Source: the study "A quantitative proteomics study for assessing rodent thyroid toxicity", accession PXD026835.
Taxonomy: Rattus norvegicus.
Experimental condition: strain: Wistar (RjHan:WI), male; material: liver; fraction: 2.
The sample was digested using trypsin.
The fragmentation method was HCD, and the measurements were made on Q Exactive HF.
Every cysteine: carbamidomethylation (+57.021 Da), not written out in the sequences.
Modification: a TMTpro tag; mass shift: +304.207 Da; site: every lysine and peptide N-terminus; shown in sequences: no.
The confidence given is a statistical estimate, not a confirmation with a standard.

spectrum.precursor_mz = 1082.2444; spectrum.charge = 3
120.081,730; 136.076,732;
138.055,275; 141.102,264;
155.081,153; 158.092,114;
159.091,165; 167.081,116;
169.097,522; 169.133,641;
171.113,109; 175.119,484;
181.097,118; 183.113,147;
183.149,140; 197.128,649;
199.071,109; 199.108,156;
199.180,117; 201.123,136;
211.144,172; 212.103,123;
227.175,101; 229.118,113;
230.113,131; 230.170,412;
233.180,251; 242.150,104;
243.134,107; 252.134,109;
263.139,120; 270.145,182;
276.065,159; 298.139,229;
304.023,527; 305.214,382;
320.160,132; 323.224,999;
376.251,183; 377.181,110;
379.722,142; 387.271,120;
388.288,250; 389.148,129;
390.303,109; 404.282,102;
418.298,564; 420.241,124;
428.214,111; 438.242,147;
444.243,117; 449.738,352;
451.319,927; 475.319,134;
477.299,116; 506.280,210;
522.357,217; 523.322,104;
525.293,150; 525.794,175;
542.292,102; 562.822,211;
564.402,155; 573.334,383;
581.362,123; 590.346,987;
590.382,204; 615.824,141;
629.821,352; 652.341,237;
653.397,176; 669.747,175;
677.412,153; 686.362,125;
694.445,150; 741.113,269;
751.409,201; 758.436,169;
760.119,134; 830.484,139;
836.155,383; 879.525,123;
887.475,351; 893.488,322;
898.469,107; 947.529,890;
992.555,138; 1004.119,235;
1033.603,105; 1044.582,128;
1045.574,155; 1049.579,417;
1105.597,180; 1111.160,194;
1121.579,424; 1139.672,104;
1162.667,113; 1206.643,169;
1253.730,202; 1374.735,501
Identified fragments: 120.081 (F immonium), 136.076 (Y immonium), 158.092 (y1-NH3), 175.119 (y1), 298.139 (int(PAE)), 305.214 (intact tag), 387.271 (y3), 390.303 (a1), 418.298 (b1), 475.319 (b2), 573.334 (y5), 590.346 (b3), 629.821 (b9²⁺), 686.362 (b10²⁺), 758.436 (b5), 887.475 (b6), 947.529 (y8), 1044.582 (y9), 1121.579 (b8)
Top hit: LGDPAEYAHLVQM(+15.99)VIENPFLNGEVIR
ID confidence: 0.90
Modifications: oxidation on M13
Formula: C140[13C]7H231N35[15N]2O43S
Theoretical neutral mass: 3243.6923 Da
Mass error: +5.9 ppm
Explained intensity: 30%
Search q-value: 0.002
Protein: 3-hydroxyacyl-CoA dehydrogenase type-2 (Hsd17b10, O70351)
Protein positions: 227-252